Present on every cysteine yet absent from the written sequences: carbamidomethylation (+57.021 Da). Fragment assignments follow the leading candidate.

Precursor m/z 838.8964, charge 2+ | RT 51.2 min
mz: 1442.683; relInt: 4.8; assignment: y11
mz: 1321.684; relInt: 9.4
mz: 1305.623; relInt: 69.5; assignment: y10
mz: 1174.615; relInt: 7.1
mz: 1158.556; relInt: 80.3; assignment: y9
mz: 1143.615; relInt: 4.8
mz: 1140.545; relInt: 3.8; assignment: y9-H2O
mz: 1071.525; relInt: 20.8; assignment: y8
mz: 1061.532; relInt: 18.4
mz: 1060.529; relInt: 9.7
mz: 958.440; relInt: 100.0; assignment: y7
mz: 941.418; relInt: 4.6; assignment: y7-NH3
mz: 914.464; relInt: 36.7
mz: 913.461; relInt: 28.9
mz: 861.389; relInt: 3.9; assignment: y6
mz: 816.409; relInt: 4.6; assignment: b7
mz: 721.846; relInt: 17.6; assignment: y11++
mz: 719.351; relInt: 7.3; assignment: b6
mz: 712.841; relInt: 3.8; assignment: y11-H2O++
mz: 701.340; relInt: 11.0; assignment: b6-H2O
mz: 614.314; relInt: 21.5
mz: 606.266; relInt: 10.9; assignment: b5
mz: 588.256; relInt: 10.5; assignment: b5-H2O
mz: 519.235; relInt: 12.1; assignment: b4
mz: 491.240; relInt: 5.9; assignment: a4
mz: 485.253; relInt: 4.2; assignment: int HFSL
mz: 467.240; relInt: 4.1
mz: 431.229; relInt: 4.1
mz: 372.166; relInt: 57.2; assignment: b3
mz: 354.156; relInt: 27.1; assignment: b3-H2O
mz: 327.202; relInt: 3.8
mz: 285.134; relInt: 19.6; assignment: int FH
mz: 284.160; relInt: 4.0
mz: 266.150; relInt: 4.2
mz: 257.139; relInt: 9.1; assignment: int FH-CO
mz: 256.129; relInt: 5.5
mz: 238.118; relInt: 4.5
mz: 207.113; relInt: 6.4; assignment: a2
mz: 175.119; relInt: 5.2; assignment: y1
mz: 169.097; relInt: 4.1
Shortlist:
#1 SFHFSLPSSWYYR | 99%
PTMs: none; Elemental formula: C82H105N19O20; Monoisotopic mass: 1675.7783 Da; Matched intensity: 75%; Backbone bonds with an ion: 7 of 12; Observed mass: 1675.778 Da; Residues the ladder does not order: S1-F2, S8-Y12

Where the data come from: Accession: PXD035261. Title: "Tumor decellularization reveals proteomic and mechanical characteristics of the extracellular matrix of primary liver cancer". The specimen is from Homo sapiens. Digestion: trypsin. Instrument: Orbitrap Fusion Lumos; fragmentation: HCD.